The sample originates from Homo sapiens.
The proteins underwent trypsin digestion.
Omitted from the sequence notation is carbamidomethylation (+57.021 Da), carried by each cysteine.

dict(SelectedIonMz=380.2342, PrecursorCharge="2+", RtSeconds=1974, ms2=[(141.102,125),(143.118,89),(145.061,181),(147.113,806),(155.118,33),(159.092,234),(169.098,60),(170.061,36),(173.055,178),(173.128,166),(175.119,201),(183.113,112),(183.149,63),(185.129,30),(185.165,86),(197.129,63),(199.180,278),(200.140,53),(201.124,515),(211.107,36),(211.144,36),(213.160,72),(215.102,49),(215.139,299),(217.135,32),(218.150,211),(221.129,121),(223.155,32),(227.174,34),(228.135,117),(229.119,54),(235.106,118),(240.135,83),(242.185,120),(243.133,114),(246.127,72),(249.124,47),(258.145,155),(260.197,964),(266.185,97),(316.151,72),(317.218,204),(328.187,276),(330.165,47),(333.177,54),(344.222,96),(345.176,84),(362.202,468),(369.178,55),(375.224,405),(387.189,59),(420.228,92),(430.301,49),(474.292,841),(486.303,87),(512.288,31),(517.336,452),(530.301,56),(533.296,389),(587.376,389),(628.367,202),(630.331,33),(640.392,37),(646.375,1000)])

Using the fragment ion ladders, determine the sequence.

Precursor m/z 380.2342, charge 2+, neutral mass 758.454 Da.

Reading from the C-terminal end, the y series starts at water plus a proton (19.018):
y1 147.113: +128.095 = K
y2 260.197: +113.084 = L/I
y3 317.218: +57.021 = G
y4 430.301: +113.083 = L/I
y5 517.336: +87.035 = S
y6 646.375: +129.039 = E
Step from the final y ion to the whole peptide (MH+): 113.09 = L/I

b series, read from the N-terminus, starting from a proton (1.007):
b2 243.133: +242.126 = a gap that fits E + L/I, or K + N (order open)
b3 330.165: +87.032 = S

The peptide comes out as IESIGLK, calculated mass 758.454 Da. The masses do not tell L from I, so that choice is not read from the ladders.

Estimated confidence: highly likely
Not ruled out: IESLGIK (less likely)
Ion assignments for the first candidate: 646.375 y6; 260.197 y2; 147.113 y1; 517.336 y5; 215.139 a2; 317.218 y3; 628.367 y6-H2O; 258.145 int. SIG; 242.185 y2-H2O; 243.133 b2; 240.135 int. SIG-H2O; 387.189 int. ESIG; 430.301 y4; 330.165 b3